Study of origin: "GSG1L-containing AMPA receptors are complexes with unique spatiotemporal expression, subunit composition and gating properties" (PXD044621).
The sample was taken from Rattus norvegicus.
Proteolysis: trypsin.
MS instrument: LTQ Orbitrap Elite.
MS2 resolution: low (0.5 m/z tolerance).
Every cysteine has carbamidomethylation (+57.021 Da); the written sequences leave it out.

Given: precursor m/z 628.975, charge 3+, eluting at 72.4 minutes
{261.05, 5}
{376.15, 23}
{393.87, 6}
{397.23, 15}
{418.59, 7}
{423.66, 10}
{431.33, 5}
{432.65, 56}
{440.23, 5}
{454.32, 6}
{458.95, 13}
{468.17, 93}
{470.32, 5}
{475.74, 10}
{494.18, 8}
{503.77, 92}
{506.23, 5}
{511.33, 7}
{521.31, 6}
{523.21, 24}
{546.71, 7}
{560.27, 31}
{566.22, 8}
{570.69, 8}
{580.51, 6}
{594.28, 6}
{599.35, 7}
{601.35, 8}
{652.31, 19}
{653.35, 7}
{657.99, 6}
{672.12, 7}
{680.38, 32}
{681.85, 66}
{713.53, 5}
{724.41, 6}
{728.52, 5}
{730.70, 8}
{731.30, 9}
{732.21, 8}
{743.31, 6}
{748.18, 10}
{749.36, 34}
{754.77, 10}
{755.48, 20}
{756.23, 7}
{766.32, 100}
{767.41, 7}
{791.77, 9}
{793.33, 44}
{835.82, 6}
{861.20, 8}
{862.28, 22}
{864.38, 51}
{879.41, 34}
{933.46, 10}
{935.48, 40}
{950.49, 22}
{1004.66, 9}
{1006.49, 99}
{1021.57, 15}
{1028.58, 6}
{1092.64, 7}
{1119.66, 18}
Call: (+27.99)-GHTGIGELAAALNEFDNK (tentative); else GHT(+27.99)GIGELAAALNEFDNK (doubtful)
Measured neutral mass: 1883.903 Da
Ions assigned (best match): 261.05: y2, 376.15: y3, 397.23: b8++, 423.66: b9-H2O++, 432.65: b9++, 440.23: y7++, 468.17: b10++, 475.74: y8++, 494.18: b5, 503.77: b11++, 506.23: y4-NH3, 511.33: y9++, 523.21: y4, 546.71: y10++, 560.27: b12++, 652.31: y5, 653.35: y5 13C, 680.38: b7, 681.85: b14++, 755.48: b15++, 766.32: y6, 767.41: y6 13C, 793.33: b8, 864.38: b9, 879.41: y7, 933.46: y8-NH3, 935.48: b10, 950.49: y8, 1006.49: b11, 1021.57: y9, 1092.64: y10, 1119.66: b12